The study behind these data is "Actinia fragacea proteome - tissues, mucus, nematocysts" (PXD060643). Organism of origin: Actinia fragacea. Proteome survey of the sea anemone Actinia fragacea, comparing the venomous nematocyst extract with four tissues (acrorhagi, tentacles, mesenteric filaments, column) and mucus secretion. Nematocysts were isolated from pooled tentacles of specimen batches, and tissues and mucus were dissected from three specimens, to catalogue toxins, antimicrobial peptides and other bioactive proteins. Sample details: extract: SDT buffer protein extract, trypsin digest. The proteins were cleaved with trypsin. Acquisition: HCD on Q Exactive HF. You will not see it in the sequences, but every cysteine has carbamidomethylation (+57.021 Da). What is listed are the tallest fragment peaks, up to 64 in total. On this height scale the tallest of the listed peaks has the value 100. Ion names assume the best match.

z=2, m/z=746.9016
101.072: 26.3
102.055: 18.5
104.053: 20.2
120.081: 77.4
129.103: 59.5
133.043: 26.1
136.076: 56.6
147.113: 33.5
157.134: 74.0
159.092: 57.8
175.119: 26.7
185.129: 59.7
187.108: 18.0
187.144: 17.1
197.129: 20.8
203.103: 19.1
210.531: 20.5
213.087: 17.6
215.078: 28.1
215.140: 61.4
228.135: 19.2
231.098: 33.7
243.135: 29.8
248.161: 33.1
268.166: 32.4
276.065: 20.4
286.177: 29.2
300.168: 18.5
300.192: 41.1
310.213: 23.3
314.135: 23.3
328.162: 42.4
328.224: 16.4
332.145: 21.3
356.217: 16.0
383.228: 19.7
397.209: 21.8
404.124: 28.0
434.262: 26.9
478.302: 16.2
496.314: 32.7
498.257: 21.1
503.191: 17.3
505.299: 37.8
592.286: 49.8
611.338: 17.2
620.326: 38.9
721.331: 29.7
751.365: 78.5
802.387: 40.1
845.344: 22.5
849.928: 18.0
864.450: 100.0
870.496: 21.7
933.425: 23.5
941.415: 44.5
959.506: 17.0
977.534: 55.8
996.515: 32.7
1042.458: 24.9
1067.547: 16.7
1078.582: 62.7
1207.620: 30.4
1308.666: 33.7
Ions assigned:
147.113: y1
248.161: y2
434.262: y4
505.299: y5
620.326: y6
751.365: y7
864.450: y8
977.534: y9
1078.582: y10
1207.620: y11
1308.666: y12
185.129: b2
286.177: b3
129.103: y1-H2O
268.166: b3-H2O
397.209: b4-H2O
498.257: b5-H2O
611.338: b6-H2O
157.134: a2
310.213: int TLL-H2O
314.135: int TET-H2O
328.224: int TLL
332.145: int TET
102.055: imm. E
104.053: imm. M
Ranking:
- ALTETLLMDASVTK, firm
Mods: none; Formula: C64H113N15O23S; Precursor error: +2.1 ppm; Explained intensity: 46%; Cleavages seen: 11 of 13; From protein: alkaline phosphatase (LOC116293322, A0A6P8HNK8); Precursor neutral mass: 1491.789 Da; Stretches of unproven order: A1-L2, S11-V12